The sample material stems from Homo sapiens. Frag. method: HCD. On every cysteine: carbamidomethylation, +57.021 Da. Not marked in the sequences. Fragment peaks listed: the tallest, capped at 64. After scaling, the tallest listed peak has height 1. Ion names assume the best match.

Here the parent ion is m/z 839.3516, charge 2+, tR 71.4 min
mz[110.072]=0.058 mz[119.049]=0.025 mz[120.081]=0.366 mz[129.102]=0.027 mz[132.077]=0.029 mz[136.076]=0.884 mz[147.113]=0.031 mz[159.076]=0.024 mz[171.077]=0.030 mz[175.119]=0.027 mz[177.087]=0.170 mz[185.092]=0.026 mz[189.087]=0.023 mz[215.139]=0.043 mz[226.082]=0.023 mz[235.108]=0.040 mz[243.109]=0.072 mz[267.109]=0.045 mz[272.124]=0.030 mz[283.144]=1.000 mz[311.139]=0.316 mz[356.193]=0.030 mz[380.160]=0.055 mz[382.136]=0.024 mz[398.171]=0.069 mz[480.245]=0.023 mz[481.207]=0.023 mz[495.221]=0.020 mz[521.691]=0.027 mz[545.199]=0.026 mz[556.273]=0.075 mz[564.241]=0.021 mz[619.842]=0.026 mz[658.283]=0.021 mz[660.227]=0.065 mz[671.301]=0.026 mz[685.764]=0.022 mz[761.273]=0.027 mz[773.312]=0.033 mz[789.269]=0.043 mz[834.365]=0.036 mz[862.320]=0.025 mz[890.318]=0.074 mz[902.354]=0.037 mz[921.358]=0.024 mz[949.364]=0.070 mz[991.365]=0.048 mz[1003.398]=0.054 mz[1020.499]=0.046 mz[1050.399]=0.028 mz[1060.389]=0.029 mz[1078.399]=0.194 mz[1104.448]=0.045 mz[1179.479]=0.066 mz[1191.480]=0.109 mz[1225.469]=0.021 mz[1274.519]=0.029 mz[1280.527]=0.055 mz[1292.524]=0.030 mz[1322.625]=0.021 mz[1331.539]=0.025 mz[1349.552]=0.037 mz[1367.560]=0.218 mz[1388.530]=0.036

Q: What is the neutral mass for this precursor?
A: The calculation (m/z − 1.00728) × 2 returns 1676.689 Da.

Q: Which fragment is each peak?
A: {"177.087": "y2 +TG", "556.273": "y5 +HEI", "671.301": "y6 +D", "834.365": "y7 +Y", "1179.479": "y10 +TED", "1280.527": "y11 +T", "1367.560": "y12 +S", "311.139": "b2 +YF", "398.171": "b3 +S", "1388.530": "b11", "159.076": "y2-H2O", "1349.552": "y12-H2O", "380.160": "b3-H2O", "481.207": "b4-H2O", "685.764": "b11-H2O^2", "283.144": "a2", "171.077": "internal ST-H2O", "189.087": "internal ST", "215.139": "internal IT", "235.108": "internal FS", "267.109": "internal HE", "382.136": "internal DHE", "495.221": "internal DHEI", "545.199": "internal YDHE", "110.072": "imm. H", "120.081": "imm. F", "136.076": "imm. Y"}

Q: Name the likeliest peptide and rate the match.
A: YFSTTEDYDHEITG
Estimated probability: 99%

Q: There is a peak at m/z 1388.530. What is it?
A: m/z 1388.530 = b11; the first 11 residues (YFSTTEDYDHE), charge 1+.

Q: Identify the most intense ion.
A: The m/z 283.144 peak is a2, meaning the first 2 residues (YF), charge 1+, minus CO.

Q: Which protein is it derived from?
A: Pancreatic adenocarcinoma up-regulated factor (ZG16B, Q96DA0), residues 27 to 40.